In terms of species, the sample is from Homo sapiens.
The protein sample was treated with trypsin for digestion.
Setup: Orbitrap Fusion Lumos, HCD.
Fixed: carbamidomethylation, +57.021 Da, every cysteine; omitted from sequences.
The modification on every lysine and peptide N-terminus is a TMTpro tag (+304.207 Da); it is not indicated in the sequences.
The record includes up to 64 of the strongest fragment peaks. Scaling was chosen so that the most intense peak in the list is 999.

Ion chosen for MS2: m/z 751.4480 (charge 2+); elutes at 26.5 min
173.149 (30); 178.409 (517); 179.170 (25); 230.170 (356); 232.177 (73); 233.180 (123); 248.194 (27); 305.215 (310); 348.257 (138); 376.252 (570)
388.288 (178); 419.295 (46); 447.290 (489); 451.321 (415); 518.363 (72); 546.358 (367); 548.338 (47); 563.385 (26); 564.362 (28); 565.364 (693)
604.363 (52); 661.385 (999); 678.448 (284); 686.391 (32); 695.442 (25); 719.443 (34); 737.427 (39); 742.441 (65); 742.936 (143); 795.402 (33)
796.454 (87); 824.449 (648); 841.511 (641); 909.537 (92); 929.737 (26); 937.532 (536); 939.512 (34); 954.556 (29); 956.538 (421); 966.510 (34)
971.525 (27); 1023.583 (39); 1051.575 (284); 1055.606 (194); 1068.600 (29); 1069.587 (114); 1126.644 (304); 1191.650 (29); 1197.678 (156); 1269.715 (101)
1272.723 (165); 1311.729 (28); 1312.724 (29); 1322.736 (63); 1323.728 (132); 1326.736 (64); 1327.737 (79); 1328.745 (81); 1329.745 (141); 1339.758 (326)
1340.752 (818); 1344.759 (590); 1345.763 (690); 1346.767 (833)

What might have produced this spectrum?
AAVDYINK (near certain)

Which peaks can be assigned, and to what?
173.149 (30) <unassigned>; 178.409 (517) <unassigned>; 179.170 (25) <unassigned>; 230.170 (356) <unassigned>; 232.177 (73) <unassigned>; 233.180 (123) <unassigned>; 248.194 (27) <unassigned>; 305.215 (310) <intact tag>; 348.257 (138) <a1>; 376.252 (570) <b1>
388.288 (178) <unassigned>; 419.295 (46) <a2>; 447.290 (489) <b2>; 451.321 (415) <y1>; 518.363 (72) <a3>; 546.358 (367) <b3>; 548.338 (47) <y2-NH3>; 563.385 (26) <unassigned>; 564.362 (28) <unassigned>; 565.364 (693) <y2>
604.363 (52) <unassigned>; 661.385 (999) <b4>; 678.448 (284) <y3>; 686.391 (32) <unassigned>; 695.442 (25) <unassigned>; 719.443 (34) <unassigned>; 737.427 (39) <unassigned>; 742.441 (65) <parent-H2O++>; 742.936 (143) <parent-NH3++>; 795.402 (33) <unassigned>
796.454 (87) <a5>; 824.449 (648) <b5>; 841.511 (641) <y4>; 909.537 (92) <a6>; 929.737 (26) <unassigned>; 937.532 (536) <b6>; 939.512 (34) <y5-NH3>; 954.556 (29) <unassigned>; 956.538 (421) <y5>; 966.510 (34) <unassigned>
971.525 (27) <unassigned>; 1023.583 (39) <a7>; 1051.575 (284) <b7>; 1055.606 (194) <y6>; 1068.600 (29) <unassigned>; 1069.587 (114) <unassigned>; 1126.644 (304) <y7>; 1191.650 (29) <unassigned>; 1197.678 (156) <unassigned>; 1269.715 (101) <unassigned>
1272.723 (165) <unassigned>; 1311.729 (28) <unassigned>; 1312.724 (29) <unassigned>; 1322.736 (63) <unassigned>; 1323.728 (132) <unassigned>; 1326.736 (64) <unassigned>; 1327.737 (79) <unassigned>; 1328.745 (81) <unassigned>; 1329.745 (141) <unassigned>; 1339.758 (326) <unassigned>
1340.752 (818) <unassigned>; 1344.759 (590) <unassigned>; 1345.763 (690) <unassigned>; 1346.767 (833) <unassigned>

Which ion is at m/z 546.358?
Assignment for m/z 546.358: b3, i.e. the first 3 residues (AAV), charge 1+.

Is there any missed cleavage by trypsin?
There are none.

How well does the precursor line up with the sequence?
Using the theoretical m/z of 751.4471, one obtains an error of +1.1 ppm.

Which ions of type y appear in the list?
y1, y2, y3, y4, y5, y6 and y7.